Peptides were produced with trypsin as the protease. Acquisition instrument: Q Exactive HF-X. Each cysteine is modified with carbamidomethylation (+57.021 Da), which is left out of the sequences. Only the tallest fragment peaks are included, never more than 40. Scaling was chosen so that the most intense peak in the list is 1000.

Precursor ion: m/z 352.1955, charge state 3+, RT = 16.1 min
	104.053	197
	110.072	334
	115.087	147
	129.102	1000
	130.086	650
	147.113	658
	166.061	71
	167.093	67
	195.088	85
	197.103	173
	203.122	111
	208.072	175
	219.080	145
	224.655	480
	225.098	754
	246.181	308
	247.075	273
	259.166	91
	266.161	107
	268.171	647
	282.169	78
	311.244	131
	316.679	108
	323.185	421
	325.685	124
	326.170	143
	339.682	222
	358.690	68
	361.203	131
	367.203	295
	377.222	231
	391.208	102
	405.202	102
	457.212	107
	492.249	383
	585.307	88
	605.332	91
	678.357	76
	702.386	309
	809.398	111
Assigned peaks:
- 104.05: imm M
- 110.07: imm H
- 129.10: y1-H2O+
- 130.09: y1-NH3+
- 147.11: y1+
- 197.10: a2+
- 219.08: DM-CO internal
- 225.10: b2+
- 246.18: y2+
- 247.08: DM internal
- 266.16: HK internal
- 282.17: b5++
- 323.19: y8+++
- 326.17: PLD internal
- 339.68: b6++
- 377.22: y3+
- 405.20: b7++
- 457.21: PLDM internal
- 492.25: y4+
- 605.33: y5+
- 678.36: b6+
- 702.39: y6+
- 809.40: b7+
Best hit: SHKPLDMVK
ID confidence: firm
Monoisotopic mass: 1053.5641 Da
Precursor mass error: +0.5 ppm
Bonds covered: 8 of 8
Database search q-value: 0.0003
Order not fixed by the main ion series: none